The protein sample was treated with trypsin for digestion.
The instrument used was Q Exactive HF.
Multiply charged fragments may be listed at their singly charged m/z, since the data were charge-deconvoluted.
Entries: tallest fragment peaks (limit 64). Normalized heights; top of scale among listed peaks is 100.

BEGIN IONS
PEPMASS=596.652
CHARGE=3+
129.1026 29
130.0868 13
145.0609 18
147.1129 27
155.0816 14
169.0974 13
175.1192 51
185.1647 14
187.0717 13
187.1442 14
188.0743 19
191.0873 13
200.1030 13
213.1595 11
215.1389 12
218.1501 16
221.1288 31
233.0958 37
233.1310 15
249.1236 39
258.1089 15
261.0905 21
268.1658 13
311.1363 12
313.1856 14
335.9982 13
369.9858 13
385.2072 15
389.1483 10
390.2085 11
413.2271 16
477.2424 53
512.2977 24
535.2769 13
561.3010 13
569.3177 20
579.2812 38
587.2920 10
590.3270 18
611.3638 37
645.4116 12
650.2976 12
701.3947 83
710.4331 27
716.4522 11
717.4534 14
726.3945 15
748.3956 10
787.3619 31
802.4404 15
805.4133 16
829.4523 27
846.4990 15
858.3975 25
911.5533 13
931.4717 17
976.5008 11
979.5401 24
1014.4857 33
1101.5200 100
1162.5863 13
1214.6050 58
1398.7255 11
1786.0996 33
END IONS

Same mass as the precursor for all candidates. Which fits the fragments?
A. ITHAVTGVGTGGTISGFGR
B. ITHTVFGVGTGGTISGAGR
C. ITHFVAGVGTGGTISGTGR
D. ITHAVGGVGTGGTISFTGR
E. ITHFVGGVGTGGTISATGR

Result: C, ITHFVAGVGTGGTISGTGR.

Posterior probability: 99%
Ions assigned: 477.2424 y5, 175.1192 y1, 590.3270 y6, 805.4133 y9, 726.3945 b7, 187.1442 a2, 215.1389 b2, 1398.7255 b15, 390.2085 y4, 748.3956 y8, 587.2920 y14-17^2+